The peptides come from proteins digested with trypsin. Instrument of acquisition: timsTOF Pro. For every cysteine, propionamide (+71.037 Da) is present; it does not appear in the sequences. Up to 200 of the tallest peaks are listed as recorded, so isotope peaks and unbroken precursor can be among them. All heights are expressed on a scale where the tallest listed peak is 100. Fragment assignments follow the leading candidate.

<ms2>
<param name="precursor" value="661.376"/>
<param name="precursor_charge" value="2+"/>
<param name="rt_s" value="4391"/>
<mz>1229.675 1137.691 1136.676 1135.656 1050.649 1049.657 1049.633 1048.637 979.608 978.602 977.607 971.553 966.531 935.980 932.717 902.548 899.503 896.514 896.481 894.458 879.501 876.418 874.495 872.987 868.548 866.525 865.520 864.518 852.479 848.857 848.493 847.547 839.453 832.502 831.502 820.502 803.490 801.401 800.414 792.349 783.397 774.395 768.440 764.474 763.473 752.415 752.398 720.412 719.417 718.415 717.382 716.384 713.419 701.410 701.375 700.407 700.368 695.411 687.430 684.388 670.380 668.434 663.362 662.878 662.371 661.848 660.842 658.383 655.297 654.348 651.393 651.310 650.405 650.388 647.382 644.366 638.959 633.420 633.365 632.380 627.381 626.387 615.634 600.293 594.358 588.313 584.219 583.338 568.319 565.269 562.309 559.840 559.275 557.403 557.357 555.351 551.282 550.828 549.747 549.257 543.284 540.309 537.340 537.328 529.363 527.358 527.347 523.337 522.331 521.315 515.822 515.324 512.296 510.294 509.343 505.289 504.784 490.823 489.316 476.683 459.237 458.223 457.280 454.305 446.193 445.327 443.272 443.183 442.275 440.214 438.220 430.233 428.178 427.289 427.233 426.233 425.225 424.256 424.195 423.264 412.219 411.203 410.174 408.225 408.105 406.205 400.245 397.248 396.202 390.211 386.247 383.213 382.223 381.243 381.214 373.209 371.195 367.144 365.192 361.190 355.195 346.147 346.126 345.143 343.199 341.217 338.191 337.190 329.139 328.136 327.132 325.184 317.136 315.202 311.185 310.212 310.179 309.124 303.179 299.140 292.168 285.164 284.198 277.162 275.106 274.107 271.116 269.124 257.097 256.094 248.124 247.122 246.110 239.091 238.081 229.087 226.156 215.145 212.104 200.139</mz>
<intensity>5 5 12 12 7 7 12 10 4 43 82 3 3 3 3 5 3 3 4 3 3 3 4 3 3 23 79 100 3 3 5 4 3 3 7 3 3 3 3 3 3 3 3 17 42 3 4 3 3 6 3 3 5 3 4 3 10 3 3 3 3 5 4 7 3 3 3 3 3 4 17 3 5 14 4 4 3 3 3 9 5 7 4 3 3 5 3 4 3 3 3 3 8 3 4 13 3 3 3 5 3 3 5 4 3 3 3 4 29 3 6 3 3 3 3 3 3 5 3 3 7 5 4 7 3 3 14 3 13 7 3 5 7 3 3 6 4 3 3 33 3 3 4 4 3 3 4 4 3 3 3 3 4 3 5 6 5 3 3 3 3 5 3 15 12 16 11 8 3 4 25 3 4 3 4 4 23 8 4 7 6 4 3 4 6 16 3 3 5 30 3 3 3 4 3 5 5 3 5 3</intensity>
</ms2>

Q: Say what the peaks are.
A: a3 (246.110); b3-H2O (256.094); b3-H2O 13C (257.097); b3 (274.107); y2-H2O (292.168); y2 (310.179); y2 13C (311.185); b4-H2O (327.132); b4-H2O 13C (328.136); internal TLQ (343.199); b4 (345.143); b4 13C (346.147); internal SAIT (373.209); y3 (423.264); y7-NH3++ (424.256); a5 (430.233); b5-H2O (440.214); internal LQVL (454.305); b5 (458.223); y8++ (489.316); y9-H2O++ (515.822); y4 (522.331); y4 13C (523.337); b6 (559.275); y5-NH3 (633.365); y5 (650.388); b7-H2O (654.348); y6 (763.473); y6 13C (764.474); b8-NH3 (783.397); b8 (800.414); y7 (864.518); y7 13C (865.520); y7 13C2 (866.525); b9 (899.503); y8 (977.607); y8 13C (978.602); y8 13C2 (979.608); y9 (1048.637); y9 13C (1049.633); y10 (1135.656)

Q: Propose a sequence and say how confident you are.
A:
#1 DASAITLQVLYK (99%)

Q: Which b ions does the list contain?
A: b3, b4, b5, b6, b8 and b9.

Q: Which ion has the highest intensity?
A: The peak at m/z 864.518 is the ion y7, which here means the last 7 residues (TLQVLYK), charge 1+.